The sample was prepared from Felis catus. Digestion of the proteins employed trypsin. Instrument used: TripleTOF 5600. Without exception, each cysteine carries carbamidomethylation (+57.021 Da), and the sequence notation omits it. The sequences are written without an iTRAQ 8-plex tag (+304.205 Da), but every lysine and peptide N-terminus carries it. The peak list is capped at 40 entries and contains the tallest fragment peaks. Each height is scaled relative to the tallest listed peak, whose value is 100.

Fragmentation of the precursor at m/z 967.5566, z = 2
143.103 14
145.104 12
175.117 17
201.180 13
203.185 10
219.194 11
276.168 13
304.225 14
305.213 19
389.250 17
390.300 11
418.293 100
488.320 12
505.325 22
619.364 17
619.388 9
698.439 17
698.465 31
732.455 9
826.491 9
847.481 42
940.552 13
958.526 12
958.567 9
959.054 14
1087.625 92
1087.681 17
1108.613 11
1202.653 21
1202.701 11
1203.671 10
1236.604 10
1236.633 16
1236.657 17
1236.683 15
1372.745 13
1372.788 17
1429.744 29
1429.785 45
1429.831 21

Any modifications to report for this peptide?
No modification to report.

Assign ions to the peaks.
y1 +R = 175.117, y2 +T = 276.168, y3 +I = 389.250, y4 +V = 488.320, y6 +PL = 698.465, y8 +NQ = 940.552, y9 +F = 1087.625, y10 +D = 1202.653, y12 +GI = 1372.745, y13 +G = 1429.785, b1 +L = 418.293, b2 +S = 505.325, b4 +GG = 619.364, b5 +I = 732.455, b6 +D = 847.481, b8 +FN = 1108.613, b9 +Q = 1236.657, b11-NH3 = 1429.744, a1 = 390.300, p-H2O^2+ = 958.567, p-NH3^2+ = 959.054, tag ion = 305.213

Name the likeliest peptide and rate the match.
LSGGIDFNQPLVITR
Match confidence: firm, 99%
Competing matches: none close

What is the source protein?
PDZ and LIM domain protein 3 (PDLIM3, A0ABI7X2V7), residues 17 to 31.